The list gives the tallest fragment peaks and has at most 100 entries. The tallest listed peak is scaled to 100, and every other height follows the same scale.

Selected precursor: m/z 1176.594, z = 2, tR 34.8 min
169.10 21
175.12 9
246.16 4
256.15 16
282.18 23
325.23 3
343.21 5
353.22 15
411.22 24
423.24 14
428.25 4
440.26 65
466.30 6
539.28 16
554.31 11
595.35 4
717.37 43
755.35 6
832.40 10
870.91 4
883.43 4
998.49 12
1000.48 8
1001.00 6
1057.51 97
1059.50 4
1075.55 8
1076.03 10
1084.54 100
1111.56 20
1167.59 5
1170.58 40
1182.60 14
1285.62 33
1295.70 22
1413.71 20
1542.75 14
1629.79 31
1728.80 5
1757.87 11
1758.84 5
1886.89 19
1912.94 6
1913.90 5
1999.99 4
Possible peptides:
  AIPALEQSEKDLPQDYNPPAR (99%)
Chemical formula: C103H162N28O35 | Explained intensity: 88% | Bonds covered: 18 of 20 | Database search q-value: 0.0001 | From protein: Tetratricopeptide repeat protein (MXAN_6891, Q1CX67) | Location: 342-362 | Precursor neutral mass: 2351.173 Da
Peak identities:
175.12 → y1
246.16 → y2
343.21 → y3
440.26 → y4
554.31 → y5
717.37 → y6
832.40 → y7
1057.51 → y9
1170.58 → y10
1285.62 → y11
1413.71 → y12
1542.75 → y13
1629.79 → y14
1757.87 → y15
1886.89 → y16
1999.99 → y17
1000.48 → y17++
1084.54 → y19++
282.18 → b3
353.22 → b4
466.30 → b5
595.35 → b6
1182.60 → b11
1295.70 → b12
1912.94 → b17
423.24 → y4-NH3
870.91 → y15-NH3++
1076.03 → y19-NH3++
325.23 → a4
1167.59 → prec-H2O++
169.10 → internal-PA
411.22 → internal-PALE
539.28 → internal-PALEQ

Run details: Species: Myxococcus xanthus DK 1622. Sample conditions: strain: DK1622 derivative. Protease: trypsin. Spectra were acquired on Q Exactive.